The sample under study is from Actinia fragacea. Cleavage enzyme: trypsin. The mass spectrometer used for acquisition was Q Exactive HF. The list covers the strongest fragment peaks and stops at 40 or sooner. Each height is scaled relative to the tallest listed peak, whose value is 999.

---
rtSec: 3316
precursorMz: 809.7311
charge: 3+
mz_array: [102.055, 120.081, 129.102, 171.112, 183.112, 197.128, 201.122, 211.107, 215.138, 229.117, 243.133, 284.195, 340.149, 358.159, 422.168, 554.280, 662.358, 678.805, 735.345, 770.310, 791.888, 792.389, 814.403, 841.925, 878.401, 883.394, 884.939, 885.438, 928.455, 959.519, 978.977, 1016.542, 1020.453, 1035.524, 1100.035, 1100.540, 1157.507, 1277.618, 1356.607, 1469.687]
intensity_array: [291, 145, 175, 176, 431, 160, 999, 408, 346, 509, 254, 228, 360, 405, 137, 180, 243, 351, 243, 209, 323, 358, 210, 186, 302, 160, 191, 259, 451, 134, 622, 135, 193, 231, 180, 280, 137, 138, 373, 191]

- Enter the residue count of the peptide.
  A total of 22 residues.

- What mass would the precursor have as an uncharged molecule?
  Mass (neutral) 2426.171 Da, computed as (m/z − 1.00728) × 3.

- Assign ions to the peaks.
  102.055 (a1) | 129.102 (y1-H2O) | 171.112 (internal LG) | 197.128 (internal LT-H2O) | 201.122 (a2) | 211.107 (b2-H2O) | 215.138 (internal LT) | 229.117 (b2) | 243.133 (internal EL) | 284.195 (internal LLG) | 340.149 (b3-H2O) | 358.159 (b3) | 422.168 (y3) | 554.280 (b5-H2O) | 678.805 (y12++) | 735.345 (y13++) | 770.310 (y6) | 791.888 (y14++) | 792.389 (y14++ iso1) | 883.394 (y7) | 884.939 (y16++) | 885.438 (y16++ iso1) | 928.455 (y17++) | 978.977 (y18++) | 1020.453 (y8) | 1035.524 (y19++) | 1100.035 (y20++) | 1100.540 (y20++ iso1) | 1157.507 (y9) | 1356.607 (y12) | 1469.687 (y13)

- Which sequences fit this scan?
  EVELTSSVLLGAAHHLGQYC(cam)DK - 90%

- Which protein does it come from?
  NADH dehydrogenase [ubiquinone] 1 alpha subcomplex subunit 8 (LOC116296624, A0A6P8HVU3, Actinia tenebrosa), residues 17 to 38.

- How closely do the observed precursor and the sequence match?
  The theoretical m/z is 809.7373, which gives an error of -7.6 ppm.

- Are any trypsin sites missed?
  Zero missed sites.